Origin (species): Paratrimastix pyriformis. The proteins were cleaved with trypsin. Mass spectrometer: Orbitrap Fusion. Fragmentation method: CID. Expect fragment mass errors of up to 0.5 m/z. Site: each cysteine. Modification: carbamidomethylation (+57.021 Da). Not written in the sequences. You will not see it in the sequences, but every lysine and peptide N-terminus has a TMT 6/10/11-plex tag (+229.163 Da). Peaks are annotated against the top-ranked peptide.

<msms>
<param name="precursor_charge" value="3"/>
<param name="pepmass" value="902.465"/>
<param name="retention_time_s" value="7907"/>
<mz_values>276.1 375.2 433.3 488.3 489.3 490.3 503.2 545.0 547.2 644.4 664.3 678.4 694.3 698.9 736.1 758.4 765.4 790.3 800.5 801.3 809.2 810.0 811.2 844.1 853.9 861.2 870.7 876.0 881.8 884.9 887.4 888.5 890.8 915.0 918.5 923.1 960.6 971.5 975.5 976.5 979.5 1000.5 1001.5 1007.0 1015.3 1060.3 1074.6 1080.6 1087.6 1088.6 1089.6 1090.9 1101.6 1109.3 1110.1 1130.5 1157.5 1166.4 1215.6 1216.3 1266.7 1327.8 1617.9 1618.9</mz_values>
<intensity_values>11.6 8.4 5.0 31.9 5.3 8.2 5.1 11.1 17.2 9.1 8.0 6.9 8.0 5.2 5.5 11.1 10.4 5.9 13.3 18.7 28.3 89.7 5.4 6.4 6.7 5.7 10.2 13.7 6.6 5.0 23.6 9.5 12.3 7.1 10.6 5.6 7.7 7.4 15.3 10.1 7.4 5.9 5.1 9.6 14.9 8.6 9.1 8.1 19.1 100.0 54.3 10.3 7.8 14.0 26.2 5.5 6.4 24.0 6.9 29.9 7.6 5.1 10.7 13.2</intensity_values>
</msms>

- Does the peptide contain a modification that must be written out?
  No.

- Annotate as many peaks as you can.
  y2 +TR 276.1
y3 +V 375.2
y4 +L 488.3
y6 +GV 644.4
y7 +N 758.4
y8 +E 887.4
y9 +I 1000.5
y10 +S 1087.6
y15 1617.9
b5 790.3
b6 +Q 918.5
b7 +G 975.5
b8 +L 1088.6
b13 1618.9
b14^2 +S 853.9
b18^2 1060.3
b19^2 +V 1109.3
b20^2 +L 1166.4
b21^2 +V 1215.6
y15-H2O^2 800.5
b11-H2O^2 698.9
y4 isotope 489.3
y8 isotope 888.5
b7 isotope 976.5
b8 isotope 1089.6

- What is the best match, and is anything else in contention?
  EWTGSQGLPNDGFSIENGVLVTR (high, 99%)

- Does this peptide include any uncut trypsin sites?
  No missed cleavages.

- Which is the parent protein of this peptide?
  Dynein heavy chain 2 (PAPYR_7518, A0ABQ8UCZ1), residues 3746 to 3768.